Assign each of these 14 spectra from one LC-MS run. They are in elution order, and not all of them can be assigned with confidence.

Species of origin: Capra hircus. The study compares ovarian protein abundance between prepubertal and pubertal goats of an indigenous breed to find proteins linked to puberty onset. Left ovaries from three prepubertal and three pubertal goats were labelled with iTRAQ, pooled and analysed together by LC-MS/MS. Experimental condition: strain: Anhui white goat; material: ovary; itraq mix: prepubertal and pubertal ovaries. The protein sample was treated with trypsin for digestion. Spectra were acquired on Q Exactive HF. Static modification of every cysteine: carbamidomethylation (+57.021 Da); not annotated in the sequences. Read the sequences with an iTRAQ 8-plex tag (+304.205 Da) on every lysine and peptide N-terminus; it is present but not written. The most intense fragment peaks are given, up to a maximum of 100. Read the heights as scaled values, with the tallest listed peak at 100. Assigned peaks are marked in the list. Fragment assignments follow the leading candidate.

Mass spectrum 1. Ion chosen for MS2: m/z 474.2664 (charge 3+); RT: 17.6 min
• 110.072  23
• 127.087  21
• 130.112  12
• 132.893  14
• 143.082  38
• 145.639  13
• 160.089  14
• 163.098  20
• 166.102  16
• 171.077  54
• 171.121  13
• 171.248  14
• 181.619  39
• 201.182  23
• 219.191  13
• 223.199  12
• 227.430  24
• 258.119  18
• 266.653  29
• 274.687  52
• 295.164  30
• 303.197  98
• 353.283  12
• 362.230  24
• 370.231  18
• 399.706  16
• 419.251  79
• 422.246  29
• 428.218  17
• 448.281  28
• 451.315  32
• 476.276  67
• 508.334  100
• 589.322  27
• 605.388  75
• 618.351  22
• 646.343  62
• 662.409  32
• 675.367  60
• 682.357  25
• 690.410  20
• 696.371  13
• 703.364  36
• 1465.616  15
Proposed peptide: no peptide assigned

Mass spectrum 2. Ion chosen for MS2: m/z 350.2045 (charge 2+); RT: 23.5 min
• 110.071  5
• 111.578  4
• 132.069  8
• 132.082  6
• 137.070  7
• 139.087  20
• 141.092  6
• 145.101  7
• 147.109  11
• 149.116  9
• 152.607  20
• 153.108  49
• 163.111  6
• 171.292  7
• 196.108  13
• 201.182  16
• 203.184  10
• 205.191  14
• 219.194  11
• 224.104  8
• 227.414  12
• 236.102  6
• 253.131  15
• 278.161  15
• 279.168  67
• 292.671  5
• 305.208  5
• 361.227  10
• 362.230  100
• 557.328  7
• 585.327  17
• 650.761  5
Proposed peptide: unassigned

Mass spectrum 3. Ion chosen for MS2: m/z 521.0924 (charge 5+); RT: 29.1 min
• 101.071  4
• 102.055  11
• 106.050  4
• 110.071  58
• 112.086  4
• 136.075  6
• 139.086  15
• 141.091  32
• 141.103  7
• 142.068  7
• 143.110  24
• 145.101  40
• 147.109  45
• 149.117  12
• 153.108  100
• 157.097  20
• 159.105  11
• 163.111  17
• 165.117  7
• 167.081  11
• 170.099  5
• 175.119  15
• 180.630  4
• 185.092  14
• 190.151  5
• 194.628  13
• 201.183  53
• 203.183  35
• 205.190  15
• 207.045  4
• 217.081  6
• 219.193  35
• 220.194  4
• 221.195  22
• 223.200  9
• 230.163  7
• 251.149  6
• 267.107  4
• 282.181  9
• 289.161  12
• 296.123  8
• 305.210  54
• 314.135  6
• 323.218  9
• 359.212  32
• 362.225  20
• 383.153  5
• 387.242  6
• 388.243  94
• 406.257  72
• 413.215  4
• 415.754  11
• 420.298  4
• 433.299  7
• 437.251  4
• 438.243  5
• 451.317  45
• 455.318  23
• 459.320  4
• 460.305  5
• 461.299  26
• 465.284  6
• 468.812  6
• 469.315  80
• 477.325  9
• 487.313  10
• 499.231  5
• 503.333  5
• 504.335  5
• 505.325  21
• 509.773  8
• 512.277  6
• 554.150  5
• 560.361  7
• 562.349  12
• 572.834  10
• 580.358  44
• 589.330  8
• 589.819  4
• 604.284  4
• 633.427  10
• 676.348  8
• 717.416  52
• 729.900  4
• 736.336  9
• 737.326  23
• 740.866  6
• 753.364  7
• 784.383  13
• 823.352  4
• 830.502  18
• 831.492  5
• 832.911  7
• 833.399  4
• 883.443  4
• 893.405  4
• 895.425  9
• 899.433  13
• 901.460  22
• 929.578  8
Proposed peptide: none found

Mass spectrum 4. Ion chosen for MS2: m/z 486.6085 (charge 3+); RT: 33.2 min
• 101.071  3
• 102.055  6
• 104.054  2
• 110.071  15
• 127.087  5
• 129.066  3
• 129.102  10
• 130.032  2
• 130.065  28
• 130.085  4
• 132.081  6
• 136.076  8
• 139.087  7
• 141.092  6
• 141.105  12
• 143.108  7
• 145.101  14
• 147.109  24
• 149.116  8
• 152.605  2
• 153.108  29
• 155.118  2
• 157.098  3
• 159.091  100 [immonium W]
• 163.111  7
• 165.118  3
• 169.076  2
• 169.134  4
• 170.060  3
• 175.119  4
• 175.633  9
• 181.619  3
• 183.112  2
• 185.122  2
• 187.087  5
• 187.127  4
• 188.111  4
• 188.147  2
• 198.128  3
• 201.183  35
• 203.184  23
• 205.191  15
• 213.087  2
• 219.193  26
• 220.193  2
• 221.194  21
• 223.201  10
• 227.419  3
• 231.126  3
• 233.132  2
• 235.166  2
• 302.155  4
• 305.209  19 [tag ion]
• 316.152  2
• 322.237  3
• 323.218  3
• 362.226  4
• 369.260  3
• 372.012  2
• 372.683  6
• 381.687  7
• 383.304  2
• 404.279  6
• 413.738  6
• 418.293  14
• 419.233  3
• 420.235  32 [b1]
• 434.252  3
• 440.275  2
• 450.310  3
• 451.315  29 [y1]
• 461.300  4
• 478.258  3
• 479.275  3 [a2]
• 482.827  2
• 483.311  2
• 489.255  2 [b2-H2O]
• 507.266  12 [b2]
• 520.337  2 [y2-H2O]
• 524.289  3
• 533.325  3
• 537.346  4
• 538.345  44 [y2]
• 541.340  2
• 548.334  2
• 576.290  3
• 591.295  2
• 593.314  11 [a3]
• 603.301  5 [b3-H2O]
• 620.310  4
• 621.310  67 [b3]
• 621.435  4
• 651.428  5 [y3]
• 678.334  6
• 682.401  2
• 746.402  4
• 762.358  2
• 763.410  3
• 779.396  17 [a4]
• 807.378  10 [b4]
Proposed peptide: DSNWISK
Probability correct: 0.85
Alternative assignments: none
Modified residues: only the fixed ones
Molecular formula: C51[13C]14H104N16[15N]2O19
Backbone bonds with an ion: 6 of 6
From protein: Transferrin receptor protein 1 (TFRC, A0A452GAH5)
Organism: Capra hircus

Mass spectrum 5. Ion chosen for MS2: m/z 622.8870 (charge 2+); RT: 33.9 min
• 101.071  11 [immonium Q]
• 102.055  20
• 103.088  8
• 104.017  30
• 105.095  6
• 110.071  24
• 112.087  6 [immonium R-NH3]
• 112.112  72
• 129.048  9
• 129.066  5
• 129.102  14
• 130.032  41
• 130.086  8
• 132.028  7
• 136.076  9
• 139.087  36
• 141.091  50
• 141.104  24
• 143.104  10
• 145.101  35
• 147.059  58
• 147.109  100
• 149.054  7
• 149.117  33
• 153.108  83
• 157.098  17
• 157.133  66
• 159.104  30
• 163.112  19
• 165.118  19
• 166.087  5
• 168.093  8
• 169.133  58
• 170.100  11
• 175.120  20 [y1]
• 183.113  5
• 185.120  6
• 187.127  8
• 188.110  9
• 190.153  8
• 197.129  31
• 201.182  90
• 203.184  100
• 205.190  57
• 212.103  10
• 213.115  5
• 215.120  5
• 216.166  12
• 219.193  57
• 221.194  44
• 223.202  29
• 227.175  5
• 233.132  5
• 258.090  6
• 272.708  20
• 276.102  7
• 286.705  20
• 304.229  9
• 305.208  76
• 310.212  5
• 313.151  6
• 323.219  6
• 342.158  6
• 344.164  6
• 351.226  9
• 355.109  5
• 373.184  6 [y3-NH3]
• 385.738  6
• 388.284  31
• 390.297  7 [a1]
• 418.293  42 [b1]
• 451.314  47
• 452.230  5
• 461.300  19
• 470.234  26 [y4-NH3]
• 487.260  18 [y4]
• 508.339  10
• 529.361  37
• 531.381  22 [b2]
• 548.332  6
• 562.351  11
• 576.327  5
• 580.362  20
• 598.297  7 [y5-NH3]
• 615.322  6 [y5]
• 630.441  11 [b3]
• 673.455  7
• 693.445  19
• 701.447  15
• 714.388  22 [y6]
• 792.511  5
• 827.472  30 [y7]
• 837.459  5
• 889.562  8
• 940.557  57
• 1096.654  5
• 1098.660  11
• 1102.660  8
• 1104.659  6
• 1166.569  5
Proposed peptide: LIVQPNTR
Probability correct: 0.70
Alternative assignments: none

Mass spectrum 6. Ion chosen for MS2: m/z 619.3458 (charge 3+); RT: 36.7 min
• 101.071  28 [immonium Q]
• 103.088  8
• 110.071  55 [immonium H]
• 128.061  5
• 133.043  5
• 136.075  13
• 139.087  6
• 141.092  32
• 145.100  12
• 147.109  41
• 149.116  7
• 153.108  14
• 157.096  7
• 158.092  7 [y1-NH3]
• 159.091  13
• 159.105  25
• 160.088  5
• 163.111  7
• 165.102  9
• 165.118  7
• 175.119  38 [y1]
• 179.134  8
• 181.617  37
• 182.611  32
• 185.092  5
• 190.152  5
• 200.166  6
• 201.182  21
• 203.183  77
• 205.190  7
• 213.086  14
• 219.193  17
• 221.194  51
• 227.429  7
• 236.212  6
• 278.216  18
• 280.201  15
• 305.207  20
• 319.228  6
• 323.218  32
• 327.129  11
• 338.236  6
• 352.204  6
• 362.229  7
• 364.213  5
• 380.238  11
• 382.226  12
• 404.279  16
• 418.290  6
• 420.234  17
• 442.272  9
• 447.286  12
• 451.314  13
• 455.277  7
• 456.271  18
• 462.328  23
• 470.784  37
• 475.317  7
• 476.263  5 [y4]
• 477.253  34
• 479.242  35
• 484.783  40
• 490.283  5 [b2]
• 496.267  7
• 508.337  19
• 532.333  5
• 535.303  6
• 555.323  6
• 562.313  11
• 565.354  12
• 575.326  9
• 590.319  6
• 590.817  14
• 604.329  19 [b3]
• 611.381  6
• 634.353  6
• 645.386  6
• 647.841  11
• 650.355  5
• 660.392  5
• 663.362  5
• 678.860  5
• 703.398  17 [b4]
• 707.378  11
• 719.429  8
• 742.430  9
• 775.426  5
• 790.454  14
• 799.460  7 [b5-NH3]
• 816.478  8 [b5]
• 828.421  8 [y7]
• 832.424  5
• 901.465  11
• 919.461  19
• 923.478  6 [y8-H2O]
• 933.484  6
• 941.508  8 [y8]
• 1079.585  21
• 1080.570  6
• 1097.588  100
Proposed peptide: QGNVLVISHQAVMR
Probability correct: 0.35
Alternative assignments: none

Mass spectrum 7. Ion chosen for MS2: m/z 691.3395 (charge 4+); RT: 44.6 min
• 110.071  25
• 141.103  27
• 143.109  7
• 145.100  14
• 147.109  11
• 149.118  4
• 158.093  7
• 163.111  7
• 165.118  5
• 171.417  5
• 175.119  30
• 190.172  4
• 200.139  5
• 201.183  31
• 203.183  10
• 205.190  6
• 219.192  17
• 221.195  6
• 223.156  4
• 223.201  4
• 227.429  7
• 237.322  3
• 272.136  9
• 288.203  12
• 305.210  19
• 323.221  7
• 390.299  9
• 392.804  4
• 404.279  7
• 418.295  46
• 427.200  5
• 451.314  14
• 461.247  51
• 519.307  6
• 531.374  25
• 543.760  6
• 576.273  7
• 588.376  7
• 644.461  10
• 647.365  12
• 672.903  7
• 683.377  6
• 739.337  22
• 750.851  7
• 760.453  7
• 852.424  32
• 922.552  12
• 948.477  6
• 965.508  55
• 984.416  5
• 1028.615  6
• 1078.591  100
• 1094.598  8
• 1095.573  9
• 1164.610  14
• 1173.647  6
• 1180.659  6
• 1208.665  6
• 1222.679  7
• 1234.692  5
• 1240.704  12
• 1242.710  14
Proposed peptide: no peptide assigned

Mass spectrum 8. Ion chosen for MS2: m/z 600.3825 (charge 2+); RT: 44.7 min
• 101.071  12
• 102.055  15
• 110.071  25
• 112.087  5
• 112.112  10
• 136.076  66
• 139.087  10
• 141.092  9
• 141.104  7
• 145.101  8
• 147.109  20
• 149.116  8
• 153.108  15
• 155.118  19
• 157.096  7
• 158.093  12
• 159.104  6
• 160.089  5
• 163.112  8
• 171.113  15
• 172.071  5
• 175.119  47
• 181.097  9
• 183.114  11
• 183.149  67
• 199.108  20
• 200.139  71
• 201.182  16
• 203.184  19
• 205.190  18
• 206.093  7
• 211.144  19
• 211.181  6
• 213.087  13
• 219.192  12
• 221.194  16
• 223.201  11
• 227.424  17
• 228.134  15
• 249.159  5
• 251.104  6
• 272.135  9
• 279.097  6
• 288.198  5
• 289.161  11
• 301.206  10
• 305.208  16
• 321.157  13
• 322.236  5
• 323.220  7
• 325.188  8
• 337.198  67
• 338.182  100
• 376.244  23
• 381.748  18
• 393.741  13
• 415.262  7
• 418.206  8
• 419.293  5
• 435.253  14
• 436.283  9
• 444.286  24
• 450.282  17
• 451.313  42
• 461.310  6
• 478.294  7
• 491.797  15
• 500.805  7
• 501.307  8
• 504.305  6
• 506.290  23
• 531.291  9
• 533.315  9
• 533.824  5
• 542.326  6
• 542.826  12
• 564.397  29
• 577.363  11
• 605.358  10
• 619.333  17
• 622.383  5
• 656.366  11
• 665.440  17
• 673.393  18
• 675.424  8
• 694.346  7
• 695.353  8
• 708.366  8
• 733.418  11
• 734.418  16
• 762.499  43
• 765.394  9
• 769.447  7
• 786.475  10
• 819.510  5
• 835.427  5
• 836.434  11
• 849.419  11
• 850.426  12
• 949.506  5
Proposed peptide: no reliable match

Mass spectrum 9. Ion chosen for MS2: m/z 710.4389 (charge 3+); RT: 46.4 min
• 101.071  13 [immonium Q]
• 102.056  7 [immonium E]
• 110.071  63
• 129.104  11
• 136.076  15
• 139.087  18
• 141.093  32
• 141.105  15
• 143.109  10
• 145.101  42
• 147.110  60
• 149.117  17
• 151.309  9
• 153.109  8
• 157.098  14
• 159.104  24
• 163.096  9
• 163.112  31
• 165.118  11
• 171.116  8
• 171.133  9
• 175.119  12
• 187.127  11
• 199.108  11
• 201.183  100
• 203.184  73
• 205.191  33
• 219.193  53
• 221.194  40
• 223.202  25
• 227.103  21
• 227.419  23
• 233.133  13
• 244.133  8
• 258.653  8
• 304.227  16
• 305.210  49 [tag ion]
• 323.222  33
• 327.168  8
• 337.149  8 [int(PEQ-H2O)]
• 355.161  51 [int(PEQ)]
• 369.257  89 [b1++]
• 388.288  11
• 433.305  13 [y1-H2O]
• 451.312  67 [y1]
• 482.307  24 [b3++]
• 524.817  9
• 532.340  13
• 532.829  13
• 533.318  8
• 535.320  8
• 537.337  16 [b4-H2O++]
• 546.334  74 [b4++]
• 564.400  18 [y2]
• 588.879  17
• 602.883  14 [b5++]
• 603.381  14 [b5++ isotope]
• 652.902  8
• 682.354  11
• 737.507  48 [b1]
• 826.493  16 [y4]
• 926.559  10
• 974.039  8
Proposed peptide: KPEQIVDFLK
Probability correct: 0.85
Alternative assignments: none
Modified residues: only the fixed ones
Molecular formula: C78[13C]21H165N22[15N]3O25
Backbone bonds with an ion: 7 of 9

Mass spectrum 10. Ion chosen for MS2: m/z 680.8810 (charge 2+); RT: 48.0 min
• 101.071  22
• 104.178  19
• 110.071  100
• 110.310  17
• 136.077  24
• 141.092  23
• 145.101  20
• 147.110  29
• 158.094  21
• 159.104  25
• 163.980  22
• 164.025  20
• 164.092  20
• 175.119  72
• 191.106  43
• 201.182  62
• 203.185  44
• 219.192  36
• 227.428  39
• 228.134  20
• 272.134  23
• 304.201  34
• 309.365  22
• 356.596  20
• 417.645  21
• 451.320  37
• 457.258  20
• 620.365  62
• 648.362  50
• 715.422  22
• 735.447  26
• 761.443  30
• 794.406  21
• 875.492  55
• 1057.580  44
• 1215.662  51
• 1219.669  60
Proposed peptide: no confident match

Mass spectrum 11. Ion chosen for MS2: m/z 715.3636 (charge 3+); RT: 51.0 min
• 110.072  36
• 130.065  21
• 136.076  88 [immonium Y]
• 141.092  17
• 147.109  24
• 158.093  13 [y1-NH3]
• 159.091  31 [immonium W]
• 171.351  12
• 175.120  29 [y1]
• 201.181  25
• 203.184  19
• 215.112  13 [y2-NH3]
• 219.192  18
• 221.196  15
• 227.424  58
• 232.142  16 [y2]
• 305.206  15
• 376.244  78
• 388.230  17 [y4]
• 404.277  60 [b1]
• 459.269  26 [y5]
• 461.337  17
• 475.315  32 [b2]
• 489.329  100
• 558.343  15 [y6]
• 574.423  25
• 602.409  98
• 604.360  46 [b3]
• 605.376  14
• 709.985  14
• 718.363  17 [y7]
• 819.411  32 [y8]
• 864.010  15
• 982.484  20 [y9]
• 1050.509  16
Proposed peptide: VAEWDSGLYTCVAGVGR
Probability correct: 0.99
Alternative assignments: none
Modified residues: only the fixed ones
Molecular formula: C87[13C]7H146N25[15N]O29S
Backbone bonds with an ion: 11 of 16

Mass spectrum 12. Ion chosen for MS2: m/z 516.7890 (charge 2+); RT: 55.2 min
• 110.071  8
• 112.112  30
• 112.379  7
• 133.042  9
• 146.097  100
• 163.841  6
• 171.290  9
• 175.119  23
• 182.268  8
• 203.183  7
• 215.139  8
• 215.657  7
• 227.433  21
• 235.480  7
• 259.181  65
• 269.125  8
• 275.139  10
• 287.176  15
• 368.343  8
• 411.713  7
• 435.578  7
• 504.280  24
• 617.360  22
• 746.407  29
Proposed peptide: no reliable match

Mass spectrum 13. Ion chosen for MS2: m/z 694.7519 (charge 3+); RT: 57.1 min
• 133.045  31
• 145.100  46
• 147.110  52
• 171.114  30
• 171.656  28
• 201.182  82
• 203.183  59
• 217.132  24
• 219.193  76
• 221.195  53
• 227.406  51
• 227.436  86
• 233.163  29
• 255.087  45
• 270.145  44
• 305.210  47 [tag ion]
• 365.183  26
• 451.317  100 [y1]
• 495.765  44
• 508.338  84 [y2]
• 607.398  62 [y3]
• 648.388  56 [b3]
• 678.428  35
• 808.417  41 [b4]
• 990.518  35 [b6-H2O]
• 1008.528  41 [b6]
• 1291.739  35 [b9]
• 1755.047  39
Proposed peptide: TIECISLIGLAVGK
Probability correct: 0.95
Alternative assignments: none
Modified residues: only the fixed ones
Molecular formula: C79[13C]14H164N22[15N]2O26S
Backbone bonds with an ion: 7 of 13

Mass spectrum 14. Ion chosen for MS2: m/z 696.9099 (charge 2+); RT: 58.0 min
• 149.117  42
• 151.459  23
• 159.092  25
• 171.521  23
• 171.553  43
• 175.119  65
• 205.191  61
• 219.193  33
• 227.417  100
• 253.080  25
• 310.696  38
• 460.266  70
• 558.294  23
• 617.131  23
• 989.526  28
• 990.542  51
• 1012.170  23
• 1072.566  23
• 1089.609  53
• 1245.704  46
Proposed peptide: unidentified